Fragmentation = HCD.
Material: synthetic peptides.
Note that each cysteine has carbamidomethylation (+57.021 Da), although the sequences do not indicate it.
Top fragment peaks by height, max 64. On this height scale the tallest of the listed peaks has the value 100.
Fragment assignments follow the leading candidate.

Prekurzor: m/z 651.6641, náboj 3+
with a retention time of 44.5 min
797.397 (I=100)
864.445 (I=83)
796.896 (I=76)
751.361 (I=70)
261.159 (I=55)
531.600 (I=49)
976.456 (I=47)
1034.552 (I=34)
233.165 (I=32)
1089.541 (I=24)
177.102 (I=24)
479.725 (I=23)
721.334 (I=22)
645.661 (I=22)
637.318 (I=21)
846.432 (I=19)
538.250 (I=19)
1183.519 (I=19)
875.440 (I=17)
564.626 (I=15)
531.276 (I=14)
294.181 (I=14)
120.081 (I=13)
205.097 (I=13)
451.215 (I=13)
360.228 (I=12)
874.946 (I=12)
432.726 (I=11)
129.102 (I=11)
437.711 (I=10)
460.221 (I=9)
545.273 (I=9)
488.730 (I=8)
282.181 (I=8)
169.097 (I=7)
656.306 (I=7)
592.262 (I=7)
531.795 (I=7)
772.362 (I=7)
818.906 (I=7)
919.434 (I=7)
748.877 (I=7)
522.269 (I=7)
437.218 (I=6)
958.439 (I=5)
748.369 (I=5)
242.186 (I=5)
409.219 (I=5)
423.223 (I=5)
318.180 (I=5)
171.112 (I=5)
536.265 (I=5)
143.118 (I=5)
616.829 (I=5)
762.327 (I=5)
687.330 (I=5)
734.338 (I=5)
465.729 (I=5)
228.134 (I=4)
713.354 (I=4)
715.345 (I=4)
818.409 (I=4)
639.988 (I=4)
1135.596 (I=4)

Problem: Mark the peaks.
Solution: y2 (294.18), y3 (423.22), y4 (538.25), y5 (637.32), y6 (751.36), y7 (864.45), y7²⁺ (432.73), y9 (1034.55), y10 (1135.60), y11²⁺ (616.83), y14²⁺ (818.41), y15²⁺ (874.95), b2 (205.10), b3 (318.18), b6 (721.33), b8 (919.43), b8²⁺ (460.22), b9 (976.46), b9²⁺ (488.73), b10 (1089.54), b10²⁺ (545.27), y1-H2O (129.10), y6-NH3 (734.34), y7-H2O (846.43), b8-H2O²⁺ (451.22), b9-H2O (958.44), b9-H2O²⁺ (479.73), b10-H2O²⁺ (536.27), a2 (177.10), prec-H2O³⁺ (645.66), int(GI-CO) (143.12), int(GI) (171.11), int(LN) (228.13), int(FL-CO) (233.17), int(LK) (242.19), int(FL) (261.16), Imm-F (120.08), y14²⁺ 13C (818.91)

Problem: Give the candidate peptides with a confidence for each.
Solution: GFLKDCPTGILNVDEFK (confidence 0.99)

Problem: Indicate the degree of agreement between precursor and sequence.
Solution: Calculation gives m/z 651.6644, hence an error of -0.4 ppm.

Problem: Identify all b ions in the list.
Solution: b2, b3, b6, b8, b9 and b10.

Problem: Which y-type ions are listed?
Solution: y2, y3, y4, y5, y6, y7, y9, y10, y11, y14 and y15.

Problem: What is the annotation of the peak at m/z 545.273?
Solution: The peak at m/z 545.273 is b10²⁺: the first 10 residues (GFLKDCPTGI), charge 2+.